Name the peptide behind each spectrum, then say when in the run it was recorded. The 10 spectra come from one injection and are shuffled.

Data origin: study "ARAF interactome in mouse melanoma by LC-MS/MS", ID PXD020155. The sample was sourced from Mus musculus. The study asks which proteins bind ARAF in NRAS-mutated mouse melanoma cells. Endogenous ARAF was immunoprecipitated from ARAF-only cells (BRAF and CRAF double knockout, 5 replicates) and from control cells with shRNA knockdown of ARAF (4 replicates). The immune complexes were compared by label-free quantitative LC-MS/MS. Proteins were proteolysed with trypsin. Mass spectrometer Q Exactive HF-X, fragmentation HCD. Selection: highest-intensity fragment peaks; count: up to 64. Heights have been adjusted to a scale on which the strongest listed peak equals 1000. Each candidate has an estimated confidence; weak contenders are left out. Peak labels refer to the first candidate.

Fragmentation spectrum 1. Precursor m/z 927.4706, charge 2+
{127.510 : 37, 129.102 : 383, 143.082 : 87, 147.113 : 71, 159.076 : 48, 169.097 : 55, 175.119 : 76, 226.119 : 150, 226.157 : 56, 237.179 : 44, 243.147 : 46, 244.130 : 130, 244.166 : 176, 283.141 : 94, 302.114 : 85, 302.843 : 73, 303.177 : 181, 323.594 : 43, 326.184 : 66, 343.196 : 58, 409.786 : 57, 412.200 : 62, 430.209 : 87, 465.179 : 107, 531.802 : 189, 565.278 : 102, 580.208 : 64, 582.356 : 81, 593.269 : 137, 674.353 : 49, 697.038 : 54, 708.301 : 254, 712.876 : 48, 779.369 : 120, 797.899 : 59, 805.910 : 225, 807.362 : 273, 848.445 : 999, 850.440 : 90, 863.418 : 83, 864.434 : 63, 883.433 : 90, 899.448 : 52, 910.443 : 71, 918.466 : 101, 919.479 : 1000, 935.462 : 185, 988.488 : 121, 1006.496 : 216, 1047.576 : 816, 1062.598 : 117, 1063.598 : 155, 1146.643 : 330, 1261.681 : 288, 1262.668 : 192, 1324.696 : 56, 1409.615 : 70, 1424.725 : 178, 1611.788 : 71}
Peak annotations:
y1 175.119
y7 848.445
y8 919.479
y9 1047.576
y10 1146.643
y11 1261.681
y12 1424.725
y12^2 712.876
y13^2 805.910
y14^2 863.418
b2 244.130
b3 430.209
b4 593.269
b5 708.301
b6 807.362
b7 935.462
b8 1006.496
b2-H2O 226.119
b3-H2O 412.200
b8-H2O 988.488
a4 565.278
a6 779.369
parent-H2O^2 918.466
AP internal 169.097
DW internal 302.114
DVK internal 343.196
DWY internal 465.179
DWYD internal 580.208
Proposed sequence: KDWYDVKAPAMFNIR
Match confidence: firm, 99%
RT (min): 65.4

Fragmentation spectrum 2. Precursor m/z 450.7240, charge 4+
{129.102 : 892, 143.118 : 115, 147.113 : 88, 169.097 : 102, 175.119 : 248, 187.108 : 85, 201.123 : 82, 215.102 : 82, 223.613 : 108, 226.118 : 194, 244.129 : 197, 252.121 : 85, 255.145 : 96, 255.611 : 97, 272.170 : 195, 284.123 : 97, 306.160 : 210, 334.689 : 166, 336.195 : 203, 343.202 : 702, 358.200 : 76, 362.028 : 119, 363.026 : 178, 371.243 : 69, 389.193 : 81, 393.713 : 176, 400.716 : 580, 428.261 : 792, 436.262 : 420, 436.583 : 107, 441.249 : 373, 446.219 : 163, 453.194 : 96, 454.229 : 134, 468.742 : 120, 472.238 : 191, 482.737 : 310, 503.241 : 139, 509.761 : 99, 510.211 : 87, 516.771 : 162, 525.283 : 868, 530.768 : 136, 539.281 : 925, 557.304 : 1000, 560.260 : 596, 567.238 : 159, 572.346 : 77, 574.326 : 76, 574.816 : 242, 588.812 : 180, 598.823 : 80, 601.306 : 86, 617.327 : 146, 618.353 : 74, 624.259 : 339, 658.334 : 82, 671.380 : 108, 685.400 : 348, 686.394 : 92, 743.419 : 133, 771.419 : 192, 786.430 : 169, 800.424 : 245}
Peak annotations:
y1 175.119
y2 306.160
y3 453.194
y4 510.211
y4^2 255.611
y5 567.238
y5^2 284.123
y6 624.259
y15^3 472.238
b9^2 454.229
b10^2 482.737
b11^2 539.281
b12^2 588.812
b13^2 617.327
y3-CH4SO 389.193
y4-CH4SO^2 223.613
y5-CH4SO 503.241
y5-CH4SO^2 252.121
y6-CH4SO 560.260
b11-NH3^2 530.768
parent-H2O^4 446.219
Proposed sequence: NDRGPGGPRGIVGGGM[Oxidation]MR
Match confidence: good, 85%
Other possibilities: NDRGPGGPRGIVGGGMM[Oxidation]R (speculative, 15%)
The fragments leave the site open.
RT (min): 28.3

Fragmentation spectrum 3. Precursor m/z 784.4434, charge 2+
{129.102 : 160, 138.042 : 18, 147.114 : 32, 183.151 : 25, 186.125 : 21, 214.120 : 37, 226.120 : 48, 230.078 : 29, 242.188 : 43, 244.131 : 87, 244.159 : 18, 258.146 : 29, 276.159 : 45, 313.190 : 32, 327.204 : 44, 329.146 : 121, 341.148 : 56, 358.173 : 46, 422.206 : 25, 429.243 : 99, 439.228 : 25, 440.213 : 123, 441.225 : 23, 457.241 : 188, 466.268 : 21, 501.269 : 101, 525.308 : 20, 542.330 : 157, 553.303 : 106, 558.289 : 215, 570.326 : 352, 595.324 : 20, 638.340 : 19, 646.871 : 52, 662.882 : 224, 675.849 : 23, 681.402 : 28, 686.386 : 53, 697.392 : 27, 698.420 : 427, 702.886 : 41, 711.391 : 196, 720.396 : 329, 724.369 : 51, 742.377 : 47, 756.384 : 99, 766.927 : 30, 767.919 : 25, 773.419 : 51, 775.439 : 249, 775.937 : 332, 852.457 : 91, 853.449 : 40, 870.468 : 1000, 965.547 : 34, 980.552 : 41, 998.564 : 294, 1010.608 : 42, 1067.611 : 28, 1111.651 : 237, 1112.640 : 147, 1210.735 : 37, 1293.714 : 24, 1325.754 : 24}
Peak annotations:
y1 147.114
y2 276.159
y4 501.269
y5 558.289
y6 686.386
y7 773.419
y8 870.468
y9 998.564
y10 1111.651
y11 1210.735
y12^2 662.882
y13^2 720.396
b2 244.131
b3 358.173
b4 457.241
b5 570.326
b6 698.420
b9 1010.608
b10 1067.611
b12^2 646.871
b13^2 711.391
y1-H2O 129.102
y2-H2O 258.146
y7-NH3 756.384
y8-H2O 852.457
y8-NH3 853.449
y9-H2O 980.552
b2-H2O 226.120
b3-NH3 341.148
b4-H2O 439.228
b4-NH3 440.213
b5-NH3 553.303
b6-NH3 681.402
b10-H2O^2 525.308
b13-NH3^2 702.886
a4 429.243
a5 542.330
parent-H2O^2 775.439
parent-NH3^2 775.937
KG internal 186.125
NV internal 214.120
DN internal 230.078
LK internal 242.188
KPS internal 313.190
NVL internal 327.204
DNV internal 329.146
PSKGPQ internal 595.324
Proposed sequence: KDNVLKPSKGPQEK
Match confidence: firm, 99%
RT (min): 17.9

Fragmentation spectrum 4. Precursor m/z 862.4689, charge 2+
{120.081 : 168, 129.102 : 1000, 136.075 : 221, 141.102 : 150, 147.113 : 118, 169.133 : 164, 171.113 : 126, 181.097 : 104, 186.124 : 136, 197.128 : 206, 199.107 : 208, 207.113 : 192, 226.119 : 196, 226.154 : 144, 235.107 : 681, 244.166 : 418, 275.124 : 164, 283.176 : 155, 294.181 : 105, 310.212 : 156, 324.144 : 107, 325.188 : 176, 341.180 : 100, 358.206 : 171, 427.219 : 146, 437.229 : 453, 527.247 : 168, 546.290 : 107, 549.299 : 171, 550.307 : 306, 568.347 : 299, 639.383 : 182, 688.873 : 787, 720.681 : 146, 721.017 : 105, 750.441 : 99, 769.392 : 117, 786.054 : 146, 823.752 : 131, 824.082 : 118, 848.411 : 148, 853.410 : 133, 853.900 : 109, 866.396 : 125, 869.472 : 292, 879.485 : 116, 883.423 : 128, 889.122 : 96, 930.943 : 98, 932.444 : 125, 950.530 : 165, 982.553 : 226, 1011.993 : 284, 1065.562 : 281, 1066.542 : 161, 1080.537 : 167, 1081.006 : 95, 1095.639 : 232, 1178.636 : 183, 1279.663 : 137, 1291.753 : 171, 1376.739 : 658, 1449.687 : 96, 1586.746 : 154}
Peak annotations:
y1 147.113
y7 750.441
y8 879.485
y9 950.530
y10 1065.562
y11 1178.636
y13 1376.739
y13^2 688.873
b2 235.107
b5 546.290
y1-H2O 129.102
a2 207.113
PTID internal 427.219
immonium Y 136.075
Proposed sequence: YAIPTIDAEAYAIGKK
Match confidence: firm, 99%
Another precursor seems to contribute: IWHHTFYNELRVAPEEHPVLLTEAPLNPK/4 at m/z 863.45, with y2 244.166, y3 358.206, b3 437.229, y5 568.347, y6 639.383, y8 869.472, y9 982.553, y10 1095.639, y12 1291.753
RT (min): 65.4

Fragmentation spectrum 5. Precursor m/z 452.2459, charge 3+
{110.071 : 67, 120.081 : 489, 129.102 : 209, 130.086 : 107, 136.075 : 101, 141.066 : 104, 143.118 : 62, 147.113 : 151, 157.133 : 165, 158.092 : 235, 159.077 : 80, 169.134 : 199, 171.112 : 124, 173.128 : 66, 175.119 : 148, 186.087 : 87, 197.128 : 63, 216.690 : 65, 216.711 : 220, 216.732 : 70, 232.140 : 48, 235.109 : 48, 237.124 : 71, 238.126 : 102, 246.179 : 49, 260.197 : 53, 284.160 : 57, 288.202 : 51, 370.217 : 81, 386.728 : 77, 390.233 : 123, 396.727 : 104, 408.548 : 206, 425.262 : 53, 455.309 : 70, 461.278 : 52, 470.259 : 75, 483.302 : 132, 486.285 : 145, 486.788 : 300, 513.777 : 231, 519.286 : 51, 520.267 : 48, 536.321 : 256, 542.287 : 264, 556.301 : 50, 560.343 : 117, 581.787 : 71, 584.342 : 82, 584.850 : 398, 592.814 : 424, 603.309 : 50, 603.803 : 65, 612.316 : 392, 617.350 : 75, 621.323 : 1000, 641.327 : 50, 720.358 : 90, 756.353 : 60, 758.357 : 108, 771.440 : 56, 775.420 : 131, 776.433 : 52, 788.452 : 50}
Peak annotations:
y1 175.119
y2 232.140
y7^2 396.727
y8^2 470.259
y9^2 513.777
y10^2 542.287
y11^2 592.814
y12^2 621.323
b2 171.112
y1-NH3 158.092
y5-NH3 617.350
y7-NH3 775.420
y12-H2O^2 612.316
a2 143.118
GT-H2O internal 141.066
GT internal 159.077
SF internal 235.109
immonium F 120.081
Proposed sequence: IGTGSFGTVFRGR
Match confidence: firm, 99%
RT (min): 48.8

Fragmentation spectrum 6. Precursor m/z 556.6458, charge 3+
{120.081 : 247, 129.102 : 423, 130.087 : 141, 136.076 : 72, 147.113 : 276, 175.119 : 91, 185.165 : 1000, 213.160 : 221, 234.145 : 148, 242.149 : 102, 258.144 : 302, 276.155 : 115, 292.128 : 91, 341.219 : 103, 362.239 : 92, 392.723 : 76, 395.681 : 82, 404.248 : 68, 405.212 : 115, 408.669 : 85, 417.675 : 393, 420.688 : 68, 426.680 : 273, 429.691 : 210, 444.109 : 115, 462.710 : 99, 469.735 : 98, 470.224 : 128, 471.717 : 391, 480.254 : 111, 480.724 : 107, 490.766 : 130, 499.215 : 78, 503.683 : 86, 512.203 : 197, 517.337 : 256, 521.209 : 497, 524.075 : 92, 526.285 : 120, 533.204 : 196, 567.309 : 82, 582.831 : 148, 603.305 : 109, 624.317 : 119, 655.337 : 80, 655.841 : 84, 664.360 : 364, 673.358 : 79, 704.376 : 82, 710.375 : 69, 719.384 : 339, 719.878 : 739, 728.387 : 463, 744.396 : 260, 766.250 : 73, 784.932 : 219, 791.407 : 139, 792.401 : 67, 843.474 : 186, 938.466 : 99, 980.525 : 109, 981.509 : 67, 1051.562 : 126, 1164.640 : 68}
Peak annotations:
y1 147.113
y2 234.145
y3 362.239
y6 673.358
y7 744.396
y8 843.474
y9 980.525
y9^2 490.766
y10 1051.562
y10^2 526.285
y11 1164.640
y11^2 582.831
y12^2 664.360
y13^2 728.387
y14^2 784.932
b2 213.160
b3 341.219
y1-H2O 129.102
y1-NH3 130.087
y12-NH3^2 655.841
y13-H2O^2 719.384
y13-NH3^2 719.878
a2 185.165
IQ internal 242.149
VAS internal 258.144
QY internal 292.128
IQY internal 405.212
immonium Y 136.076
Proposed sequence: VIQYLAHVASSHKSK
Match confidence: firm, 99%
Another precursor seems to contribute: SSFSHYSGLK/2 at m/z 556.77, with y4 404.248, y5 567.309, y6 704.376, y7 791.407, y8 938.466
RT (min): 28.1

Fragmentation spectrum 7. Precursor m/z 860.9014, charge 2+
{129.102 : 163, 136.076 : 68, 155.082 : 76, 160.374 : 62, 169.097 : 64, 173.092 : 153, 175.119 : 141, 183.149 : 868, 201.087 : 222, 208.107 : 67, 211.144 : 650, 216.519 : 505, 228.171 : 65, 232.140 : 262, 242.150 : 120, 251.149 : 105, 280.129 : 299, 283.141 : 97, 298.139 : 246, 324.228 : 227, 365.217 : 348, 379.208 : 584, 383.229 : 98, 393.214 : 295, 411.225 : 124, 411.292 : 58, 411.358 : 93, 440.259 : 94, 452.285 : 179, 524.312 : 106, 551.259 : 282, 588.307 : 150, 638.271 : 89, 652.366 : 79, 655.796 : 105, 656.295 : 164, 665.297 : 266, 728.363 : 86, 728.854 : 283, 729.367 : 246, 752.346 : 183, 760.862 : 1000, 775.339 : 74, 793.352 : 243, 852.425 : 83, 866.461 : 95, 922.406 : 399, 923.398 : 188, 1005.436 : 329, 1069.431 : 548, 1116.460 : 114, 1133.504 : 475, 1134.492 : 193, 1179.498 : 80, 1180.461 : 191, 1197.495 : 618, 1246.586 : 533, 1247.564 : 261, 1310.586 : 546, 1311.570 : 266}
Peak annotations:
y1 175.119
y2 232.140
y3 379.208
y5 551.259
y6 665.297
y7 793.352
y8 922.406
y9 1069.431
y10 1197.495
y11 1310.586
y11^2 655.796
y13^2 760.862
b2 201.087
b3 298.139
b4 411.225
b5 524.312
b6 652.366
y7-H2O 775.339
y9-CH4SO 1005.436
y10-CH4SO 1133.504
y10-H2O 1179.498
y10-NH3 1180.461
y11-CH4SO 1246.586
y13-NH3^2 752.346
b3-H2O 280.129
b4-H2O 393.214
a2 173.092
a4 383.229
AP internal 169.097
PI-CO internal 183.149
PI internal 211.144
LQ internal 242.150
PIL internal 324.228
PILQ internal 452.285
PILQM[Oxidation]E internal 728.363
y11^2 iso1 656.295
Proposed sequence: EAPILQM[Oxidation]EQNGDFGR
Match confidence: firm, 99%
RT (min): 55.1

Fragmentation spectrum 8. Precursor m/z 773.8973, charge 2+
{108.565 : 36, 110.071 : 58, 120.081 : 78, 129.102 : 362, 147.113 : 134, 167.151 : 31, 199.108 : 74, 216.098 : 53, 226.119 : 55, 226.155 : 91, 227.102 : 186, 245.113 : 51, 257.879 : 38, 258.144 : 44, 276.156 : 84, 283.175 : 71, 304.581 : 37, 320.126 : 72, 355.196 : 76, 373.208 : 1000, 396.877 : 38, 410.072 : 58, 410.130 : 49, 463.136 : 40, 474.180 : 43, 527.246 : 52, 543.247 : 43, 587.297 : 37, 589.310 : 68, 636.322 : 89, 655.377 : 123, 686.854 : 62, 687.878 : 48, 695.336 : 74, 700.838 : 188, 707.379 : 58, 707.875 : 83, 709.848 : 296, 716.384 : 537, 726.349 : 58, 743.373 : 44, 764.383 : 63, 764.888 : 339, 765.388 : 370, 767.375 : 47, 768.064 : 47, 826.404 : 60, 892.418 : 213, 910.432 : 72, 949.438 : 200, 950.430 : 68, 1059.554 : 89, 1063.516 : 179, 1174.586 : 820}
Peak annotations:
y1 147.113
y2 276.156
y3 373.208
y6 655.377
y12^2 687.878
y13^2 716.384
b3 320.126
b5 589.310
b8 892.418
b9 949.438
b11 1174.586
b12^2 636.322
b13^2 700.838
y1-H2O 129.102
y2-H2O 258.144
y3-H2O 355.196
y13-H2O^2 707.379
y13-NH3^2 707.875
parent-H2O^2 764.888
parent-NH3^2 765.388
PE-CO internal 199.108
PK internal 226.155
PE internal 227.102
GPK internal 283.175
immonium F 120.081
Proposed sequence: DGFLRSSEGPKPEK
Match confidence: firm, 99%
RT (min): 28.3

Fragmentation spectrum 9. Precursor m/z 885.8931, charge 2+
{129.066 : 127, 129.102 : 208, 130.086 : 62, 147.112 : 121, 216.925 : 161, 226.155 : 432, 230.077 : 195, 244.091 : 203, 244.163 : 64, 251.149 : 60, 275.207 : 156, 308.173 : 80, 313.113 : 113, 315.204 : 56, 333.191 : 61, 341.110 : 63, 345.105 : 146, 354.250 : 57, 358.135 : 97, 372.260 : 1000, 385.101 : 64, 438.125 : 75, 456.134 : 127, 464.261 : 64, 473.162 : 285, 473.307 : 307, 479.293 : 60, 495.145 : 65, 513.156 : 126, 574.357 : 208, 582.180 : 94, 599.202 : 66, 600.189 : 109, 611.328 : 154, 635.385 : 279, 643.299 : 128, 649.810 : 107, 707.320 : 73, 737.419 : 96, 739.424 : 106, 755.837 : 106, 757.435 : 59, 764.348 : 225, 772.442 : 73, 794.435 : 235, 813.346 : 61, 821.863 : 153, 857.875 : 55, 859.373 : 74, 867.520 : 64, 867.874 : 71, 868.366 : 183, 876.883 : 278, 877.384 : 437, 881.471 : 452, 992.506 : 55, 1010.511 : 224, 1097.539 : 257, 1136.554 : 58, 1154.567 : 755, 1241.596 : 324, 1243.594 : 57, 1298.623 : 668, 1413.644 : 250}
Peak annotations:
y1 147.112
y2 275.207
y3 372.260
y4 473.307
y5 574.357
y6 737.419
y7 794.435
y8 881.471
y9 1010.511
y10 1097.539
y11 1154.567
y12 1241.596
y13 1298.623
y13^2 649.810
y14 1413.644
y14^2 707.320
y15^2 764.348
y16^2 821.863
b2 129.066
b3 244.091
b4 358.135
b5 473.162
y1-H2O 129.102
y1-NH3 130.086
y3-H2O 354.250
y9-H2O 992.506
y11-H2O 1136.554
y15-NH3^2 755.837
y16-NH3^2 813.346
b4-NH3 341.110
b5-NH3 456.134
b6-NH3 513.156
b7-H2O 599.202
b7-NH3 600.189
parent-H2O^2 876.883
parent-NH3^2 877.384
PK internal 226.155
DN internal 230.077
DND internal 345.105
Proposed sequence: GADNDGSGSESGYTTPKK
Match confidence: firm, 99%
RT (min): 20.1

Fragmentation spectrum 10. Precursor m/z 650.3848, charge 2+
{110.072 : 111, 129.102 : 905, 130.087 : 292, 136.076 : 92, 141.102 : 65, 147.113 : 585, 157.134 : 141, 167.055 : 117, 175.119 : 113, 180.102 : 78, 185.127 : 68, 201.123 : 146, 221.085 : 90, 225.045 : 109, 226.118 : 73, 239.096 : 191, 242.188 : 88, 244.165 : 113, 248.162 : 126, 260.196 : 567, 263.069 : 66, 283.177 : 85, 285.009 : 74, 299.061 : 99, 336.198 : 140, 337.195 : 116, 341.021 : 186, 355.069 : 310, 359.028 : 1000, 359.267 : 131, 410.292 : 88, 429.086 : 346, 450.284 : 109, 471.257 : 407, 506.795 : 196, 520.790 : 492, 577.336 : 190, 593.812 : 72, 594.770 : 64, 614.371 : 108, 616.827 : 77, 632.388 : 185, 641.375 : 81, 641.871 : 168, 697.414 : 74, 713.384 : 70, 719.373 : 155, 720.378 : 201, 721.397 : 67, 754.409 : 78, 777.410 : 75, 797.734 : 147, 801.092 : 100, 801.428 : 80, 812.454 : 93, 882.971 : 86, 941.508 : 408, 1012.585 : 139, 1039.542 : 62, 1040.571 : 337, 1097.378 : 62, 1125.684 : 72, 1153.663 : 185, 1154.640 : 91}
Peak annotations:
y1 147.113
y2 260.196
y3 359.267
b2 242.188
b6 713.384
b7 812.454
b8 941.508
b8^2 471.257
b9 1040.571
b9^2 520.790
b10 1153.663
b10^2 577.336
y1-H2O 129.102
y1-NH3 130.087
y10-NH3 1154.640
a9 1012.585
parent-H2O^2 641.375
parent-NH3^2 641.871
Proposed sequence: KIREGEVEVLK
Match confidence: firm, 99%
RT (min): 27.1